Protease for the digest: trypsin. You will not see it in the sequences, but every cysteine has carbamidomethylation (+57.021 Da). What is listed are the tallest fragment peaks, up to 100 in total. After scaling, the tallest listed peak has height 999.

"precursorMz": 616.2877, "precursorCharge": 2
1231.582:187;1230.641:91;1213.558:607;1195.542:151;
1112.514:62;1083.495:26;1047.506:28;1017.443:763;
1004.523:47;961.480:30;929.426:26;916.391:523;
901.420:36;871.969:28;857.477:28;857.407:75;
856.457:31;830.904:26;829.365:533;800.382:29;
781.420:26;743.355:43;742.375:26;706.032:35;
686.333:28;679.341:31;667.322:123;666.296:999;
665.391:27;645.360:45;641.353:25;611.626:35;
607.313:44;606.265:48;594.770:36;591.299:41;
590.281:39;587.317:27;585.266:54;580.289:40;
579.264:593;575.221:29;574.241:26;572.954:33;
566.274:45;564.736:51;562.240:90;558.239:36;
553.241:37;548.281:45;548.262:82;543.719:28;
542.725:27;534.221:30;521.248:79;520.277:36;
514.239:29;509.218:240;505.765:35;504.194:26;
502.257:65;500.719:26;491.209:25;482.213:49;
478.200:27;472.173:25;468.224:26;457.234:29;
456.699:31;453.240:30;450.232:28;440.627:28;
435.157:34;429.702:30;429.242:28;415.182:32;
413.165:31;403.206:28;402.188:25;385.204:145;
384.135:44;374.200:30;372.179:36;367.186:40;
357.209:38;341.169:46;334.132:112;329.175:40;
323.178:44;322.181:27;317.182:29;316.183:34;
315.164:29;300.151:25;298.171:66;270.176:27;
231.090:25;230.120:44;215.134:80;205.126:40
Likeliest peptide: TLTSYSPCFR
Estimated confidence: very strong, 99%
PTMs: only the fixed ones | Monoisotopic mass: 1230.5703 Da | Error: -7.7 ppm | Cleavages seen: 7 of 9 | Neutral mass: 1230.561 Da
Peaks accounted for: 215.13 is b(2) | 298.17 is b(3)-H2O | 316.18 is b(3) | 322.18 is y(2) | 385.20 is b(4)-H2O | 415.18 is y(6)++ | 482.21 is y(3) | 509.22 is y(8)++ | 548.26 is b(5)-H2O | 562.24 is y(4)-NH3 | 566.27 is b(5) | 579.26 is y(4) | 666.30 is y(5) | 829.37 is y(6) | 916.39 is y(7) | 1017.44 is y(8) | 1112.51 is y(9)-H2O